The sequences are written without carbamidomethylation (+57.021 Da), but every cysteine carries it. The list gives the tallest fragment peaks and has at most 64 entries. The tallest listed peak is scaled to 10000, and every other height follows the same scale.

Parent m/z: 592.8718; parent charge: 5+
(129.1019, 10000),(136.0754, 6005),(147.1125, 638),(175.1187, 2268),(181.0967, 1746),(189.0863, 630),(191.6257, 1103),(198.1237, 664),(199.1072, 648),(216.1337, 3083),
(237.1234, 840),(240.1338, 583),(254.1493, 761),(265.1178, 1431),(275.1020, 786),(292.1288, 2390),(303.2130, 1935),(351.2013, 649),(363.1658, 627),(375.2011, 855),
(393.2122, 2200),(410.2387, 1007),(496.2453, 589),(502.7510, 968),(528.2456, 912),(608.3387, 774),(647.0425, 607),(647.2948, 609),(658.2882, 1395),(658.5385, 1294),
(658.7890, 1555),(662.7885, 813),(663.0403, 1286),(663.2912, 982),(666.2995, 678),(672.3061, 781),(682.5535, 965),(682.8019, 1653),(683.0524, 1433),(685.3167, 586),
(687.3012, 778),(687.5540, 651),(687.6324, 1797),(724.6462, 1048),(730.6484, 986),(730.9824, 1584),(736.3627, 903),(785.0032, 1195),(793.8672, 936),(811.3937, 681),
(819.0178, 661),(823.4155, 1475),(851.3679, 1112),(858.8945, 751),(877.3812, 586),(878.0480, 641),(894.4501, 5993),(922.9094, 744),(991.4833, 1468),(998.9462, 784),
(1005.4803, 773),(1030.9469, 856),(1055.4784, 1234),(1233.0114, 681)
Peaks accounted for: [(136.0754, "Y immonium"), (175.1187, "y1"), (198.1237, "b2-H2O"), (199.1072, "b2-NH3"), (216.1337, "b2"), (254.1493, "b5^2"), (303.2130, "y2"), (393.2122, "b4-NH3"), (410.2387, "b4"), (496.2453, "y8-CH4SO^2"), (528.2456, "y8^2"), (608.3387, "b6"), (672.3061, "y10^2"), (685.3167, "int. PPPTYE"), (687.6324, "y16^3"), (730.6484, "y17^3"), (730.9824, "y17^3+i"), (785.0032, "y18^3"), (793.8672, "y12^2"), (811.3937, "y6"), (922.9094, "y14^2"), (991.4833, "y8-CH4SO"), (998.9462, "y16-CH4SO^2"), (1030.9469, "y16^2"), (1055.4784, "y8")]
Ranking:
- SKPPPTYESEEEDKCKPM(+15.99)SYEEKR (99%)
Chemical formula: C125H194N32O47S2
Share of listed intensity explained: 40%
Stretches of unproven order: S1-K2, S9-E10, D13-K14, C15-K16, P17-M18, S19-E22

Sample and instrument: The sample comes from Homo sapiens. The sample: clinical group: histologically normal; time: fetal; material: heart; extract: basic reversed-phase peptide fractionation; method: basic reversed-phase fractionation, LTQ Orbitrap Elite; fraction: 16. Digestion enzyme: trypsin. Fragmentation method: HCD.